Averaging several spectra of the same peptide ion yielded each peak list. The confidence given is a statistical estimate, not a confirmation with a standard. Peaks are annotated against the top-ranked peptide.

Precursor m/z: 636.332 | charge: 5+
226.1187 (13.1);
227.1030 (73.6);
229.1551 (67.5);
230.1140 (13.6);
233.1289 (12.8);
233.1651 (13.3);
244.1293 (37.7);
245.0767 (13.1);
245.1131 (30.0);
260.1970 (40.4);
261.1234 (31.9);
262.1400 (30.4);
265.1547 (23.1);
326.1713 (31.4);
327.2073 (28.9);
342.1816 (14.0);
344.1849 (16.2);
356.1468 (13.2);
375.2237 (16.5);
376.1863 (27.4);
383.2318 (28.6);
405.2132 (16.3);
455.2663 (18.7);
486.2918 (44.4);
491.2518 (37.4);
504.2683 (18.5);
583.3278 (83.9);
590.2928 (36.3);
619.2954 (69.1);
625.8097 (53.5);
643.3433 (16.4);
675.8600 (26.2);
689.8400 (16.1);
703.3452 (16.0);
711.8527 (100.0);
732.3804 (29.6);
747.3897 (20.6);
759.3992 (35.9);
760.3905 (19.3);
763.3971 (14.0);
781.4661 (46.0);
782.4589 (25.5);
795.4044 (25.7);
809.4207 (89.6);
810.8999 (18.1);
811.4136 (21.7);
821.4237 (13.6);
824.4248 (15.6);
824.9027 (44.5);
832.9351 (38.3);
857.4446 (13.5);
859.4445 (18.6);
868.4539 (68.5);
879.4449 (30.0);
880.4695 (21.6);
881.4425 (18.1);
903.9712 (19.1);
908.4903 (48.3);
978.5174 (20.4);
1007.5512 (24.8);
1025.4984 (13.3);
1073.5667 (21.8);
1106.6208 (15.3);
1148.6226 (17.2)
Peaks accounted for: 262.14 [y(2)+], 375.22 [y(3)+], 504.27 [y(4)+], 619.30 [y(5)+], 732.38 [y(6)+], 879.44 [y(7)+], 978.52 [y(8)+], 1148.62 [y(10)+], 643.34 [y(11)++], 821.42 [y(14)++], 327.21 [b(3)+], 675.86 [b(12)++], 244.13 [y(2)-H2O+], 245.11 [y(2)-NH3+], 760.39 [b(14)-NH3++], 809.42 [b(15)-H2O++], 356.15 [int(PEE)], 376.19 [int(FID)]
Proposed sequence: LVNPEELKQDAIDAVEQHGIVFIDEIDK
Estimated probability: 90%
Could also be: nothing close
Modified residues: none | Chemical formula: C141H225N35O48 | Calculated monoisotopic mass: 3176.6241 Da | Explained intensity: 28% | Protein: ATP-dependent protease ATPase subunit HslU (hslU, P0A6H5) | Residues the ladder does not order: L1-N3, P4-I12, D13-A14, V15-Q17, G19-I20, D27-K28

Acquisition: Species: Escherichia coli. Acquired with HCD fragmentation.